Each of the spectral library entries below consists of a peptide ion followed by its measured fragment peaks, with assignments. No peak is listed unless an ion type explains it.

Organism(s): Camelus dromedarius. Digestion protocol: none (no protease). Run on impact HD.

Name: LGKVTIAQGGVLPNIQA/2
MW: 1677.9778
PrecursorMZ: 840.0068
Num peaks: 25
299.210 4 b3
325.189 17 int LPN
331.199 7 y3
398.281 6 b4
438.271 6 int LPNI
445.244 6 y4
453.249 34 int PNIQ
481.310 5 b5-H2O
512.818 3 b11^2
525.274 22 y5-NH3
542.298 100 y5
569.358 5 b12^2
584.418 3 a6
594.400 6 b6-H2O
612.413 19 b6
638.349 3 y6-NH3
655.391 18 y6
665.452 3 b7-H2O
674.904 14 b14^2
683.451 13 b7
795.476 3 b16^2
811.517 10 b8
996.567 4 y10
1024.629 20 b11
1137.716 37 b12
Conf.: 0.99